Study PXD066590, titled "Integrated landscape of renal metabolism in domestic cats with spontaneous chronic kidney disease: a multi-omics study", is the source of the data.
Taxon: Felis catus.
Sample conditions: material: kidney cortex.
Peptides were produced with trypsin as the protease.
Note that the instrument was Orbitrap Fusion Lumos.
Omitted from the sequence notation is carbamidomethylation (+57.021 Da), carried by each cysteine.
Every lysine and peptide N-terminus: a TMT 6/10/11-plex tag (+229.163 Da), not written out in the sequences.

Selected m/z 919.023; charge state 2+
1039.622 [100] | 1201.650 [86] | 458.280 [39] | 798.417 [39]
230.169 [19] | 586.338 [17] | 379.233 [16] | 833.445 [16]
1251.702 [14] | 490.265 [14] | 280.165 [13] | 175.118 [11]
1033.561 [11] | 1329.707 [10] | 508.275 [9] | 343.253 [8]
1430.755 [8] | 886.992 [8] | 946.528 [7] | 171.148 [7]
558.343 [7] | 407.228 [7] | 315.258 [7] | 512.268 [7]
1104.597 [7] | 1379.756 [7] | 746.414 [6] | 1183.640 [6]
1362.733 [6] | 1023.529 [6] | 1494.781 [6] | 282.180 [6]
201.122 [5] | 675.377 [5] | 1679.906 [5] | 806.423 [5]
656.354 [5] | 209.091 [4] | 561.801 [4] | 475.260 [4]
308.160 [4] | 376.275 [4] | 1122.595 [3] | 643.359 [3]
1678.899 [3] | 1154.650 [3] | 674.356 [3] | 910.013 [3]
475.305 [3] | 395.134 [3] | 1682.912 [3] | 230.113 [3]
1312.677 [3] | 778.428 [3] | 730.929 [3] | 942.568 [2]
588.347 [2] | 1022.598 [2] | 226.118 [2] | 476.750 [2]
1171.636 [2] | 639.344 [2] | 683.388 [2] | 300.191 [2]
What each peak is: 175.118 -> y1; 942.568 -> y10; 1039.622 -> y11; 1154.650 -> y12; 1251.702 -> y13; 1379.756 -> y14; 1494.781 -> y15; 343.253 -> b1; 458.280 -> b2; 586.338 -> b3; 683.388 -> b4; 798.417 -> b5; 1023.529 -> b8; 1122.595 -> b9; 1022.598 -> y11-NH3; 1362.733 -> y14-NH3; 315.258 -> a1; 558.343 -> a3; 910.013 -> precursor-H2O++; 226.118 -> QP internal; 230.169 -> cleaved tag
Proposed peptide: LDQPDPGAVATAAILR, very high
Modified residues: only the fixed ones
Molecular formula: C78[13C]4H138N21[15N]O25
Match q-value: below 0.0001
From protein: Triokinase/FMN cyclase (TKFC, A0ABI8ABE6)
Precursor neutral mass: 1836.031 Da
Residues the ladder does not order: G7-A8, A10-L15